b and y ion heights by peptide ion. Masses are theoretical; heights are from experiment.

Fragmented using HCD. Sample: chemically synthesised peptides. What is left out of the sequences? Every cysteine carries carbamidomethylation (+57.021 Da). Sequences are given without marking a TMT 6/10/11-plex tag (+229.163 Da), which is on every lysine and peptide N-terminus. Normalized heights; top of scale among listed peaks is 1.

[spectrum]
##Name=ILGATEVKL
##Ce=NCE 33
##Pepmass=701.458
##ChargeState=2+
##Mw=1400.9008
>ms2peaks
343.254 / 1.00 b1; 456.338 / 0.52 b2; 489.360 / 0.26 y2; 513.360 / 0.21 b3; 584.397 / 0.20 b4; 588.428 / 0.24 y3; 635.910 / 0.57 b8++; 685.445 / 0.11 b5;
717.471 / 0.14 y4; 814.487 / 0.23 b6; 818.518 / 0.19 y5; 889.556 / 0.10 y6; 913.556 / 0.16 b7; 946.577 / 0.52 y7; 1059.661 / 0.61 y8

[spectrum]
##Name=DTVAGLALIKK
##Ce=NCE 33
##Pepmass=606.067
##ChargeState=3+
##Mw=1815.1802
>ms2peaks
345.197 / 0.56 b1; 367.270 / 0.21 y2++; 376.276 / 0.76 y1; 423.812 / 0.35 y3++; 446.245 / 0.30 b2; 480.355 / 0.55 y4++; 515.873 / 0.39 y5++; 545.313 / 0.42 b3;
572.415 / 0.19 y6++; 600.926 / 0.81 y7++; 616.350 / 0.36 b4; 636.444 / 0.85 y8++; 673.372 / 0.44 b5; 685.979 / 0.34 y9++; 720.963 / 0.65 b10++; 733.534 / 0.51 y2;
736.502 / 1.00 y10++; 786.456 / 0.40 b6; 846.618 / 0.37 y3; 857.493 / 0.58 b7; 959.702 / 0.20 y4; 970.577 / 0.18 b8; 1030.739 / 0.12 y5

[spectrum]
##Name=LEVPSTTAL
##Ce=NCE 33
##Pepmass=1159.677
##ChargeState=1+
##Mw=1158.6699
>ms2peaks
343.254 / 0.12 b1; 472.297 / 1.00 b2; 571.365 / 0.88 b3; 589.319 / 0.14 y6; 668.418 / 0.04 b4; 688.388 / 0.03 y7; 755.450 / 0.08 b5; 856.498 / 0.06 b6;
957.545 / 0.09 b7; 1028.583 / 0.08 b8

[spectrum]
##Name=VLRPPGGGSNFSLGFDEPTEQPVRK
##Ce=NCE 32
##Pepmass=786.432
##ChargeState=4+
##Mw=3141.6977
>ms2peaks
266.692 / 0.01 y2++; 299.716 / 0.03 b3++; 329.239 / 0.07 b1; 364.753 / 0.05 y4++; 376.276 / 0.15 y1; 428.782 / 0.56 y5++; 442.323 / 0.02 b2; 482.301 / 0.02 b8++;
493.303 / 0.02 y6++; 525.817 / 0.01 b9++; 582.838 / 0.13 b10++; 592.353 / 0.84 y8++; 598.424 / 0.07 b3; 611.330 / 0.02 y14+++; 656.372 / 0.23 b11++; 656.875 / 1.00 y9++;
699.888 / 0.31 b12++; 714.388 / 0.15 y10++; 727.378 / 0.02 y17+++; 728.498 / 0.03 y4; 756.430 / 0.25 b13++; 784.941 / 0.21 b14++; 816.433 / 0.46 y12++; 849.101 / 0.08 y22+++;
858.475 / 0.14 b15++; 872.975 / 0.15 y13++; 915.989 / 0.79 b16++; 916.491 / 0.93 y14++; 938.829 / 0.07 y24+++; 980.510 / 0.48 b17++; 1079.560 / 0.03 b19++; 1144.081 / 0.13 b20++;
1183.700 / 0.06 y8

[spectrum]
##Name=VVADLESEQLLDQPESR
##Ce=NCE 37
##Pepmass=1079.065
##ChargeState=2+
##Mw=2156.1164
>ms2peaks
175.119 / 0.13 y1; 262.151 / 0.30 y2; 329.239 / 0.73 b1; 391.194 / 0.03 y3; 428.307 / 0.42 b2; 488.246 / 0.24 y4; 499.344 / 0.17 b3; 614.371 / 0.65 b4;
616.305 / 1.00 y5; 727.455 / 0.16 b5; 731.332 / 0.07 y6; 844.416 / 0.07 y7; 856.498 / 0.22 b6; 943.530 / 0.08 b7; 957.500 / 0.05 y8; 1072.572 / 0.09 b8;
1085.559 / 0.05 y9; 1200.631 / 0.10 b9; 1214.601 / 0.03 y10; 1301.633 / 0.06 y11; 1313.715 / 0.04 b10; 1430.676 / 0.03 y12; 1541.826 / 0.03 b12; 1543.760 / 0.07 y13

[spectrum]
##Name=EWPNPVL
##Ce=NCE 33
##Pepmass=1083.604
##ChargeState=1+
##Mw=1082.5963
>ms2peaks
231.170 / 0.01 y2; 328.223 / 0.19 y3; 442.266 / 0.02 y4; 539.319 / 0.10 y5; 545.292 / 1.00 b2; 642.345 / 0.06 b3; 756.388 / 0.40 b4; 853.441 / 0.07 b5;
952.509 / 0.11 b6

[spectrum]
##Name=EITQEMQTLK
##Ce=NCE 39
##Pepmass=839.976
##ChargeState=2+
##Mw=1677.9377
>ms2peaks
359.213 / 1.00 b1; 376.276 / 0.64 y1; 472.297 / 0.39 b2; 489.360 / 0.30 y2; 573.345 / 0.31 b3; 590.407 / 0.29 y3; 701.403 / 0.27 b4; 718.466 / 0.20 y4;
830.446 / 0.47 b5; 849.507 / 0.24 y5; 961.486 / 0.22 b6; 978.549 / 0.21 y6; 1089.545 / 0.23 b7; 1106.608 / 0.09 y7; 1190.592 / 0.11 b8; 1207.655 / 0.16 y8;
1303.677 / 0.07 b9; 1320.740 / 0.07 y9